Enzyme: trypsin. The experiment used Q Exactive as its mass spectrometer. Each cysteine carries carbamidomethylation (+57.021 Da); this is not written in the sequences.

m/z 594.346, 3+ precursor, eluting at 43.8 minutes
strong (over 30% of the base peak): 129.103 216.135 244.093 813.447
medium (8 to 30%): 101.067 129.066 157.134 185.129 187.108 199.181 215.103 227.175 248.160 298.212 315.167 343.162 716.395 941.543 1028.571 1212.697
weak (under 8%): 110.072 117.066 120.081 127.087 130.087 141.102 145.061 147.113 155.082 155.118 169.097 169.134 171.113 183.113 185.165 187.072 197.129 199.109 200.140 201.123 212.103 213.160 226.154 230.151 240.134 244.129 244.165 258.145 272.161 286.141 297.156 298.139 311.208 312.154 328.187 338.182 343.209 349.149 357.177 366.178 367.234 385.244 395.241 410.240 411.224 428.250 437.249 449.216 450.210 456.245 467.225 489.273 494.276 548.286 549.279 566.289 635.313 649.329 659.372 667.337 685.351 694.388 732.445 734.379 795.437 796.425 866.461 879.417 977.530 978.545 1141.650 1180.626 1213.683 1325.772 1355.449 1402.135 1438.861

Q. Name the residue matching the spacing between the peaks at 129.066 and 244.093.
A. Gap 115.027: aspartate (D), residue mass 115.027.

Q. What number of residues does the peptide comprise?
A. 18 amino acid residues.

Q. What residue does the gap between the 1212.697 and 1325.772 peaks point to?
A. A residue mass of 113.084, that of leucine or isoleucine (L/I), matches the observed gap of 113.075.

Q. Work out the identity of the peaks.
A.
147.113  y_1
248.160  y_2
659.372  y_6
716.395  y_7
813.447  y_8
941.543  y_9
1028.571  y_10
1141.650  y_11
1212.697  y_12
1325.772  y_13
1438.861  y_14
129.066  b_2
244.093  b_3
343.162  b_4
456.245  b_5
129.103  y_1-H2O
130.087  y_1-NH3
230.151  y_2-H2O
795.437  y_8-H2O
796.425  y_8-NH3
315.167  a_4
428.250  a_5
127.087  int. PG-CO
155.082  int. PG
157.134  int. IA-CO
183.113  int. LS-H2O
185.129  int. IA
185.165  int. VL-CO
187.072  int. AD
187.108  int. DV-CO
199.181  int. LI-CO
201.123  int. LS
212.103  int. PN
213.160  int. VL
215.103  int. DV
216.135  int. SK
226.154  int. KP
227.175  int. LI
272.161  int. ALS
286.141  int. ADV
298.212  int. LIA
328.187  int. DVL
366.178  int. PGPN
385.244  int. IALS
467.225  int. PGPNT
566.289  int. PGPNTV

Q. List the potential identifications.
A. GADVLIALSKPGPNTVTK (99%)

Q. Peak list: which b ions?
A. b2, b3, b4 and b5.